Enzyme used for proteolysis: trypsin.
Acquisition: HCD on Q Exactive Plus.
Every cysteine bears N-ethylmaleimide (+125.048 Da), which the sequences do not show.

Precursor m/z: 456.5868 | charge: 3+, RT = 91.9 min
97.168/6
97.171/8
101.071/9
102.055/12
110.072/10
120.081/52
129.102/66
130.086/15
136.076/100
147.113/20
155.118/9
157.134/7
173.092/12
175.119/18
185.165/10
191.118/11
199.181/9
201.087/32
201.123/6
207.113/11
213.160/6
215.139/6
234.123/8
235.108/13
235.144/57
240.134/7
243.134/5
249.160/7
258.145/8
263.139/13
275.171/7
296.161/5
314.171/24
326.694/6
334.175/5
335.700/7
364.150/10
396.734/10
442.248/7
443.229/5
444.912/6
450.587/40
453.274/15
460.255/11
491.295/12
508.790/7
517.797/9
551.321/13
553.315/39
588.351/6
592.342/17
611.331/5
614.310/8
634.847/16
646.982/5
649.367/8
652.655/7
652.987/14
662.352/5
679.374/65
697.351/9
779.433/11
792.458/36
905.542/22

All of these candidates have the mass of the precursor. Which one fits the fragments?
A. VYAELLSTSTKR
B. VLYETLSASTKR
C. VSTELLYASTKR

Candidate A, VYAELLSTSTKR. In terms of matched b and y ions, the counts are 13 for A, 5 for B and 3 for C.

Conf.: high, 90%
Fragment assignments: 102.055 [imm E], 136.076 [imm Y], 173.092 [int. AE-CO], 175.119 [y1], 201.087 [int. AE], 201.123 [int. LS], 207.113 [int. YA-CO], 215.139 [int. EL-CO], 235.108 [int. YA], 235.144 [a2], 243.134 [int. EL], 263.139 [b2], 296.161 [int. AEL-H2O], 314.171 [int. AEL], 334.175 [b3], 364.150 [int. YAE], 396.734 [y7^2], 450.587 [prec-H2O^3], 453.274 [y8^2], 491.295 [y4], 508.790 [y9-H2O^2], 517.797 [y9^2], 553.315 [y10^2], 592.342 [y5], 634.847 [y11^2], 662.352 [y6-NH3], 679.374 [y6], 792.458 [y7], 905.542 [y8]